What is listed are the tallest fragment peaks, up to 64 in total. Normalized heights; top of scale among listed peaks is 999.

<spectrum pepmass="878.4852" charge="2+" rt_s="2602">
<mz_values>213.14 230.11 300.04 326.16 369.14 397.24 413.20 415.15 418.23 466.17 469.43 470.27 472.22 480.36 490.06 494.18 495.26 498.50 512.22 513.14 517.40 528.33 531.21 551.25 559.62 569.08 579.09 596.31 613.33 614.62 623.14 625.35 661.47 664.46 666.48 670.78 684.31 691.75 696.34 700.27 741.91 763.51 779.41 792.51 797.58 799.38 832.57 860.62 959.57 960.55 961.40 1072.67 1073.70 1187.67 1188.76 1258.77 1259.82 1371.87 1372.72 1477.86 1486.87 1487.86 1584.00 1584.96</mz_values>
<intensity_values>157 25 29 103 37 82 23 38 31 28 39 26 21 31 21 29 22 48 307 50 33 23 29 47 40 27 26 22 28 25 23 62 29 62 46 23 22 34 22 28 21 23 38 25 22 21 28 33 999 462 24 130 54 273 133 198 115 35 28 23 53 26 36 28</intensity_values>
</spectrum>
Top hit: ATPDLADIPVVFVTAAR
Confidence: confident
Calculated monoisotopic mass: 1754.9567 Da
Precursor mass error: -0.5 ppm
Intensity explained: 63%
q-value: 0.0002
Observed mass: 1754.956 Da
Residues the ladder does not order: A1-T2, P9-V10, T14-R17
Fragment ions: y4 (418.23) | y5 (517.40) | b6-18 (551.25) | y6 (664.46) | b7-18 (666.48) | b7 (684.31) | y7 (763.51) | b8-18 (779.41) | y15^2 (792.51) | b8 (797.58) | y9 (959.57) | y9 13C (960.55) | y10 (1072.67) | y10 13C (1073.70) | y11 (1187.67) | y11 13C (1188.76) | y12 (1258.77) | y12 13C (1259.82) | y13 (1371.87) | y13 13C (1372.72) | y14 (1486.87) | y14 13C (1487.86) | y15 (1584.00) | y15 13C (1584.96)

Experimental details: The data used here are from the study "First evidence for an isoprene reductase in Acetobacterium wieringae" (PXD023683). The sample: organism: enrichment culture (Acetobacterium wieringae and Comamonas sp.); material: cells; medium: H2/bicarbonate minimal medium; treatment: no isoprene; time: 10 days. Digestion enzyme: trypsin. Measured on Orbitrap Fusion Lumos (HCD). Fragments were measured at unit resolution, so match them within 0.5 m/z.